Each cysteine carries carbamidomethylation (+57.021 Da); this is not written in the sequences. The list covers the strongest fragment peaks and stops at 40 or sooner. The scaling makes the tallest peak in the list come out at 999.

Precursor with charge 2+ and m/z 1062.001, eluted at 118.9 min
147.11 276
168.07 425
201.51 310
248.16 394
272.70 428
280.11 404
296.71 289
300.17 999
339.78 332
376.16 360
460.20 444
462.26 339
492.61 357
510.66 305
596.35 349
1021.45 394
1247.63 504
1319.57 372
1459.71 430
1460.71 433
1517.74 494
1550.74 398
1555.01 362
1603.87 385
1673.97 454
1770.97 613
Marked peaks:
- y1 +K, 147.11
- y2 +T, 248.16
- y4 +DV, 462.26
- y12, 1247.63
- y14 +PD, 1459.71
- b2 +IW, 300.17
- b3 +C, 460.20
- y14 iso1, 1460.71
Candidate: IWCFGPDGTGPNM(+15.99)LVDVTK [90%]
Mods: oxidation on M13; Molecular formula: C94H143N23O29S2; Calculated mass: 2121.9863 Da; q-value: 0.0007; Protein: Elongation factor 2 (LOC127349691, A0A8C4GKB0); Protein's organism: Dicentrarchus labrax; Residues whose order the peaks leave open: I1-W2, F4-G5, P6-D7, G8-V15, D16-V17

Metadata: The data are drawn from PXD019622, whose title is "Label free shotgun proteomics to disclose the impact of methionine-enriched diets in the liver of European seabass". The origin of the sample is Dicentrarchus labrax. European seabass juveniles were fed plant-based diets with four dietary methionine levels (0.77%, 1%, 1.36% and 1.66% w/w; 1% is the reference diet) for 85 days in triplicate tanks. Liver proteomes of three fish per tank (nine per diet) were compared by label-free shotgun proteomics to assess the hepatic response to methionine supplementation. Recorded for this sample: material: liver; time: 85 days of feeding. Protease: trypsin. Data acquired on Q Exactive.